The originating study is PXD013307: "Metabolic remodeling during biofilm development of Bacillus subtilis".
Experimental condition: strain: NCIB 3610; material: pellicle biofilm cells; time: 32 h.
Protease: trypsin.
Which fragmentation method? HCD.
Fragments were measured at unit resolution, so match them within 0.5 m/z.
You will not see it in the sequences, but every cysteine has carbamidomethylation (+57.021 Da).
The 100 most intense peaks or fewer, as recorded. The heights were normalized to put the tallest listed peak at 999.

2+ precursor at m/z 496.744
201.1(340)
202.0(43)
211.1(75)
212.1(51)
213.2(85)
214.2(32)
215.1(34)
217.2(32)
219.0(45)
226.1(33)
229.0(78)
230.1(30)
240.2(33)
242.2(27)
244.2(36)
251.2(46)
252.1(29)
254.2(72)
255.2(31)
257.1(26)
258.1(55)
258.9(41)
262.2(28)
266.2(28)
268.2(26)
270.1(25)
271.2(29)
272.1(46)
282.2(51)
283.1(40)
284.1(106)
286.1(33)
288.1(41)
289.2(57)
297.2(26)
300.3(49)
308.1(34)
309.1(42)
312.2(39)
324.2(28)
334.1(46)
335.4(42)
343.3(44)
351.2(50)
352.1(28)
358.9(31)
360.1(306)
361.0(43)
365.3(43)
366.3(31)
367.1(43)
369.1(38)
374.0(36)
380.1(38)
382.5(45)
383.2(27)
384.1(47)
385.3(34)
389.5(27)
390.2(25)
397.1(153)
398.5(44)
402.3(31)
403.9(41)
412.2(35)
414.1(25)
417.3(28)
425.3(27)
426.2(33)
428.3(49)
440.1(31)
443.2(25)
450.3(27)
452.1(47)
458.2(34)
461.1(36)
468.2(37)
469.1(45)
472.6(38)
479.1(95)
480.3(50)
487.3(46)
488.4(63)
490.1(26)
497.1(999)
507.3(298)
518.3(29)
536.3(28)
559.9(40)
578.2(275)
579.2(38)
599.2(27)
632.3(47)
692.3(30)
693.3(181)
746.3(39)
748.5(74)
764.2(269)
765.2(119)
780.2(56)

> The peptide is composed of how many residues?
Residue count: 9.

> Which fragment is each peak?
289.2 y2, 360.1 y3, 507.3 y4, 578.2 y5, 693.3 y6, 764.2 y7, 229.0 b2, 490.1 y4-NH3, 211.1 b2-H2O, 282.2 b3-H2O, 397.1 b4-H2O, 201.1 a2, 361.0 y3 isotope, 579.2 y5 isotope, 765.2 y7 isotope

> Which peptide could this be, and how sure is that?
EVADAFANR (prob. 0.99)

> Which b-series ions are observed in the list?
b2.

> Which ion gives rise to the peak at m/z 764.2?
The peak at m/z 764.2 comes from y7, that is, the last 7 residues (ADAFANR), charge 1+.